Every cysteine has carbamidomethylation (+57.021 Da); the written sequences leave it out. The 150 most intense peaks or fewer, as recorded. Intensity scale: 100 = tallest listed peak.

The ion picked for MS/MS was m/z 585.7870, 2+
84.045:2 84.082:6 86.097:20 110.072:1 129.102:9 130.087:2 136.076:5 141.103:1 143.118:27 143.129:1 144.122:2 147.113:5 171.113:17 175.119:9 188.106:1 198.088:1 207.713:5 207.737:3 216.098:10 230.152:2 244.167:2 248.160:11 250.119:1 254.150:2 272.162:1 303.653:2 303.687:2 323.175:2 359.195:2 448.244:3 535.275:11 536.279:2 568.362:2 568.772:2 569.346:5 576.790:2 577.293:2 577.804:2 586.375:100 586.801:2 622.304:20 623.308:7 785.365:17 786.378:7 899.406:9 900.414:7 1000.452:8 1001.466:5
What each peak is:
| m/z | ion |
|---|---|
| 147.113 | y1 +K |
| 248.160 | y2 +T |
| 448.244 | y4 +AE |
| 535.275 | y5 +S |
| 622.304 | y6 +S |
| 785.365 | y7 +Y |
| 899.406 | y8 +N |
| 1000.452 | y9 +T |
| 171.113 | b2 +GL |
| 272.162 | b3 +T |
| 129.102 | y1-H2O |
| 130.087 | y1-NH3 |
| 230.152 | y2-H2O |
| 359.195 | y3-H2O |
| 254.150 | b3-H2O |
| 143.118 | a2 |
| 244.167 | a3 |
| 576.790 | precursor-H2O²⁺ |
| 198.088 | int(TN-H2O) |
| 216.098 | int(TN) |
| 84.045 | immonium E-H2O |
| 84.082 | immonium K-NH3 |
| 86.097 | immonium L/I |
| 136.076 | immonium Y |
| 144.122 | a2 iso1 |
| 536.279 | y5 iso1 |
| 577.293 | precursor-H2O²⁺ iso1 |
| 623.308 | y6 iso1 |
| 900.414 | y8 iso1 |
Interpretation: GLTNYSSAETK
Probability: 0.99
Lower-ranked matches: none
Calculated monoisotopic mass: 1169.5564 Da | Cleavages seen: 8 of 10 | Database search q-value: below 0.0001 | Precursor neutral mass: 1169.559 Da

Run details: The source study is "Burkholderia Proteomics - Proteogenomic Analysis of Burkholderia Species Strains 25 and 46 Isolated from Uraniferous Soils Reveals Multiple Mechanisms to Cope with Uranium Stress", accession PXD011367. The sample under study is from Burkholderia sp. H5.7(2011). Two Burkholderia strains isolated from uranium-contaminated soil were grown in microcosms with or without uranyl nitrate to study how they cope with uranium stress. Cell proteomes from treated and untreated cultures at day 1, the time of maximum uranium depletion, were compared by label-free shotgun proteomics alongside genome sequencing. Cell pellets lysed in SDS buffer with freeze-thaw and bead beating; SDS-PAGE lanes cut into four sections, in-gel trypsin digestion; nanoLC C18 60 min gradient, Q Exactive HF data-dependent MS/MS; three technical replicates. Sample details: strain: SRS-46; genome: SAMN08567954; material: cells; treatment: uranyl nitrate; dose: 1000 µM uranium; time: 1 day; medium: 4 M medium with 0.04% yeast extract. Protease for the digest: trypsin.